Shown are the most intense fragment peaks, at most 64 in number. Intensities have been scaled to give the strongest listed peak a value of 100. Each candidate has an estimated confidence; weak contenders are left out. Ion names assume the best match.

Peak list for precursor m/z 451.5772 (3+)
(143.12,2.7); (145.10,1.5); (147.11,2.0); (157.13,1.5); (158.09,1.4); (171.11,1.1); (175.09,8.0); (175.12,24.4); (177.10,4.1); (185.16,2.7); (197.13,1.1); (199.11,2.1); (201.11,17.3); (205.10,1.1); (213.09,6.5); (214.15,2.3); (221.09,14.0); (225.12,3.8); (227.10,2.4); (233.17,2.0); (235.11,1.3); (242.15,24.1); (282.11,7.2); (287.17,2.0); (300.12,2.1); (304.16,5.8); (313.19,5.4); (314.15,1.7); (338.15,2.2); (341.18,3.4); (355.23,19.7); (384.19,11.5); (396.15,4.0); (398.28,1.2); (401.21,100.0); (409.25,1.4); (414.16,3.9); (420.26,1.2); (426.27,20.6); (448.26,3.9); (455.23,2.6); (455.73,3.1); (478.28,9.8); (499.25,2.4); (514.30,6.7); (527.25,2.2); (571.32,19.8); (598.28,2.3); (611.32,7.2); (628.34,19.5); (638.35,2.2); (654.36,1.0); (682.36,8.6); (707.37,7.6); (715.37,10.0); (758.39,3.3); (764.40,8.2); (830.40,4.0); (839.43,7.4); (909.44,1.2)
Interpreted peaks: [(175.12, "y1 +R"), (304.16, "y2 +E"), (401.21, "y3 +P"), (201.11, "y3^2"), (514.30, "y4 +L"), (571.32, "y5 +G"), (628.34, "y6 +G"), (715.37, "y7 +S"), (830.40, "y8 +D"), (242.15, "b2 +IQ"), (355.23, "b3 +I"), (426.27, "b4 +A"), (638.35, "b6 +PD"), (839.43, "b9 +SGG"), (158.09, "y1-17"), (384.19, "y3-17"), (611.32, "y6-17"), (909.44, "y9-18"), (455.23, "y9-18^2"), (225.12, "b2-17"), (409.25, "b4-17"), (707.37, "b7-18"), (764.40, "b8-18"), (214.15, "a2"), (398.28, "a4"), (143.12, "int GL-28"), (171.11, "int GL"), (199.11, "int PE-28"), (213.09, "int PD"), (227.10, "int PE"), (282.11, "int PDS-18"), (300.12, "int PDS"), (313.19, "int QIA"), (414.16, "int PDSGG"), (527.25, "int PDSGGL")]
Rank 1: IQIAPDSGGLPER - confident, 99%
Molecular formula: C58H97N17O20
Error: +0.1 ppm
Intensity explained: 81%
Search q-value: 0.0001

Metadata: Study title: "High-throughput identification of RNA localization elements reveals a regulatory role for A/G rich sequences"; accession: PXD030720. Sample source (organism): Mus musculus. The study identifies RNA sequence elements in mouse 3′ UTRs that direct transcripts to neurites, using a massively parallel reporter assay in neuronal cell lines. Proteins binding the identified localization elements were found by pull-down with desthiobiotinylated RNA probes from lysates of differentiated CAD or N2a cells, followed by LC-MS/MS. Recorded for this sample: material: RNA pull-down eluate from differentiated neuronal cell lysate; extract: desthiobiotinylated RNA affinity purification. The peptides come from proteins digested with trypsin. Analysis was carried out on Q Exactive HF. Peaks come from MaxQuant's processed lists, in which most multiply charged fragments are given as 1+.